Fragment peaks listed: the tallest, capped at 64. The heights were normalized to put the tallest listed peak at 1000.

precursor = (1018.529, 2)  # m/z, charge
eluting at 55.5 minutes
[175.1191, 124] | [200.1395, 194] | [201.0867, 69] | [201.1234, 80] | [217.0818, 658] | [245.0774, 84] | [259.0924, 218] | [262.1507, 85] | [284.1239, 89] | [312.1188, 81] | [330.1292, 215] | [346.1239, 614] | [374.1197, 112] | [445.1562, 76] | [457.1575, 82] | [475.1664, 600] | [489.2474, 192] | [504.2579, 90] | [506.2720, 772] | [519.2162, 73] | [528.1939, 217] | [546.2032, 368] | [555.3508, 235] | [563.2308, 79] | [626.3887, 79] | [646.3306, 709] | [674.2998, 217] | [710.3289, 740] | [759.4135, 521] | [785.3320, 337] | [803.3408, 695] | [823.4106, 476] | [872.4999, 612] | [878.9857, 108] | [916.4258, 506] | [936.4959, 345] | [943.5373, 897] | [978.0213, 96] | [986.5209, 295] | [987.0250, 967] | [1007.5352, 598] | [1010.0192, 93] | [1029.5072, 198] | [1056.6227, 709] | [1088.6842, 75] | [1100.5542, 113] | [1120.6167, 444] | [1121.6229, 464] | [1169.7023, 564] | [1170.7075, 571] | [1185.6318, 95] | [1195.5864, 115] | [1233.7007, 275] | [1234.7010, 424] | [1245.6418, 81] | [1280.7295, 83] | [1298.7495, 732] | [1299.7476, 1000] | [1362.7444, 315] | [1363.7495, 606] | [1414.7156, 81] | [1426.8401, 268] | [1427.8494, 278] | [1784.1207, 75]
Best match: TDEEAKELLALLGM[+15.9949]PFSR (very likely)
Mods: oxidation on M14 | Molecular formula: C89H146N22O30S | Calculated mass: 2035.0296 Da | Matched intensity: 83% | Bonds covered: 14 of 17 | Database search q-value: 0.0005 | Species: Thermoclostridium stercorarium | Measured neutral mass: 2035.043 Da
Peak assignments: {"175.1191": "y1", "200.1395": "internal AK", "201.0867": "internal EA", "217.0818": "b2", "245.0774": "internal DE", "259.0924": "internal EE", "262.1507": "y2", "312.1188": "internal EEA-H2O", "330.1292": "internal EEA", "346.1239": "b3", "374.1197": "internal DEE", "445.1562": "internal DEEA", "457.1575": "b4-H2O", "475.1664": "b4", "489.2474": "y4-NH3", "506.2720": "y4", "528.1939": "b5-H2O", "546.2032": "b5", "646.3306": "y6-CH4SO", "674.2998": "b6", "710.3289": "y6", "759.4135": "y7-CH4SO", "785.3320": "b7-H2O", "803.3408": "b7", "823.4106": "y7", "872.4999": "y8-CH4SO", "916.4258": "b8", "936.4959": "y8", "943.5373": "y9-CH4SO", "986.5209": "parent-CH4SO^2", "1007.5352": "y9", "1029.5072": "b9", "1056.6227": "y10-CH4SO", "1100.5542": "b10", "1120.6167": "y10", "1121.6229": "y10+i", "1169.7023": "y11-CH4SO", "1170.7075": "y11-CH4SO+i", "1233.7007": "y11", "1298.7495": "y12-CH4SO", "1299.7476": "y12-CH4SO+i", "1362.7444": "y12", "1426.8401": "y13-CH4SO", "1427.8494": "y13-CH4SO+i"}

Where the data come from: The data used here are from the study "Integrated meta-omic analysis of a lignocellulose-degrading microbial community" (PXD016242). Conditions of this sample: organism: SEM1b microbial consortium (Ruminiclostridium thermocellum, Coprothermobacter proteolyticus, Methanothermobacter thermautotrophicus and others); material: cells from culture; medium: spruce cellulose medium; time: 13 h. The peptides come from proteins digested with trypsin. How were the spectra acquired? On Q Exactive, using HCD.